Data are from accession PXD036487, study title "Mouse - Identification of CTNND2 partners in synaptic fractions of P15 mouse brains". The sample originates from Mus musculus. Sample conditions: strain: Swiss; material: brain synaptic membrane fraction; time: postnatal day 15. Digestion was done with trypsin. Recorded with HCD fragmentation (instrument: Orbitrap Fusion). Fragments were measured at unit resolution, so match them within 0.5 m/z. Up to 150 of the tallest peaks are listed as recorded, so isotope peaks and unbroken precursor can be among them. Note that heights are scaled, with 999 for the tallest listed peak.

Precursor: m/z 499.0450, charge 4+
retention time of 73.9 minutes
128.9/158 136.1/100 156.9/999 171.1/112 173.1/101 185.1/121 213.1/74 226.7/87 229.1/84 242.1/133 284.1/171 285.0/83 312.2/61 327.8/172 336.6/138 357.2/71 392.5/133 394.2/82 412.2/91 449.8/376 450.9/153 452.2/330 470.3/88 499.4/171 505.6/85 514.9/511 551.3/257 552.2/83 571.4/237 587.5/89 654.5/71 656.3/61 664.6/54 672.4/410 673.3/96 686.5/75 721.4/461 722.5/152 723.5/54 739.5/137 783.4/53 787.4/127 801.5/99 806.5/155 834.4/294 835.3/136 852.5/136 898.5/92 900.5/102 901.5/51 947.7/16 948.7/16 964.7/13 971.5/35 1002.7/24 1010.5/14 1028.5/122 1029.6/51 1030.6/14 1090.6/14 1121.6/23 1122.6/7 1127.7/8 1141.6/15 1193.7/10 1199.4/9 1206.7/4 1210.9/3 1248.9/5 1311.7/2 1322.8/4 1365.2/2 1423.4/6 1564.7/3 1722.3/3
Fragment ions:
284.1: y2 +HK
412.2: y3 +K
672.4: y5 +PY
336.6: y5++
787.4: y6 +D
900.5: y7 +L
971.5: y8 +A
1028.5: y9 +G
514.9: y9++
1141.6: y10 +L
571.4: y10++
1311.7: y12 +GL
656.3: y12++
470.3: b4
739.5: b7 +VLG
852.5: b8 +L
1206.7: b12
452.2: b4-H2O
226.7: b4-H2O++
551.3: b5-H2O
721.4: b7-H2O
834.4: b8-H2O
173.1: a2
394.2: y3-H2O or y6++
136.1: Y immonium
552.2: b5-H2O iso1
673.3: y5 iso1
722.5: b7-H2O iso1
835.3: b8-H2O iso1
901.5: y7 iso1
1029.6: y9 iso1
ID: EAIRVLGLLGALDPYKHK - 0.99
Mods: none
Molecular formula: C92H153N25O24
Intensity explained: 54%
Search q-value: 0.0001
Source protein: Serine/threonine-protein kinase mTOR (Mtor, Q9JLN9)